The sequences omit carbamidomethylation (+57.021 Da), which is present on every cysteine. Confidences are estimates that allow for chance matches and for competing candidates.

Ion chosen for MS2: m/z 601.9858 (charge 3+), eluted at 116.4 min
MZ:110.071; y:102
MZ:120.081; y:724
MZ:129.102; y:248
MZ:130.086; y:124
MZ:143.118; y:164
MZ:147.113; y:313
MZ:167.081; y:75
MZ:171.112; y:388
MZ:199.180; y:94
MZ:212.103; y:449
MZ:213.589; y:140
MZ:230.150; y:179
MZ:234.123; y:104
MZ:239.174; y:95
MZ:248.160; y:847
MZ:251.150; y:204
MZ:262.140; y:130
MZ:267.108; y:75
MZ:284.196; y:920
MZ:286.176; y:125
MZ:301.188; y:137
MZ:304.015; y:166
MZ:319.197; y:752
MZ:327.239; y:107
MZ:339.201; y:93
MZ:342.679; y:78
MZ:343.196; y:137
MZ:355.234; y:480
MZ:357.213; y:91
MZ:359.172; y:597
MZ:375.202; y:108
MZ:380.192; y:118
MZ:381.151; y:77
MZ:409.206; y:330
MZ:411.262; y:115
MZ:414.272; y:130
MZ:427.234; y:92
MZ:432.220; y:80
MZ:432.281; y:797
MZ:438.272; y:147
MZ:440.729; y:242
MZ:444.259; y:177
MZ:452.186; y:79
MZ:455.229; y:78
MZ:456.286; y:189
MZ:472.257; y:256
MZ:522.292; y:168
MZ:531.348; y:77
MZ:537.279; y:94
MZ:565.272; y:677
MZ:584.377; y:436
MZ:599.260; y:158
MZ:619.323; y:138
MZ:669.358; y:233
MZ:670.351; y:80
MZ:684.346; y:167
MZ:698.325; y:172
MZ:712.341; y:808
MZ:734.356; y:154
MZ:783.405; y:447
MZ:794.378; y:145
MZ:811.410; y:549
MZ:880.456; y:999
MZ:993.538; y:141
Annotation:
  147.113 y1+
  262.140 y2+
  409.206 y3+
  522.292 y4+
  669.358 y5+
  783.405 y6+
  880.456 y7+
  440.729 y7++
  993.538 y8+
  251.150 b2+
  380.192 b3+
  565.272 b5+
  712.341 b6+
  811.410 b7+
  129.102 y1-H2O+
  130.086 y1-NH3+
  432.220 y7-NH3++
  794.378 b7-NH3+
  537.279 a5+
  684.346 a6+
  359.172 int PNF
  375.202 int NFL
  381.151 int HEN
  452.186 int HENA
  472.257 int LPNF
  619.323 int PNFLF
  110.071 Imm-H
  120.081 Imm-F
Likeliest peptide: IHENAFVLPNFLFDK
How sure: almost certain
Modified residues: none; Chemical formula: C87H126N20O22; Error: +0.0 ppm; Explained intensity: 49%; Bond coverage: 12 of 14; Protein: Polyamine aminopropyltransferase (speE, A0AAI8MMQ6); Protein positions: 241-255; Protein's organism: Helicobacter cinaedi

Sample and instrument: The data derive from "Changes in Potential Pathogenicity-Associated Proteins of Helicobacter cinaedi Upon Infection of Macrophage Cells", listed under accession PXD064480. Sample origin: Helicobacter cinaedi CCUG 18818 = ATCC BAA-847. The protease here was trypsin. MS used: Q Exactive HF.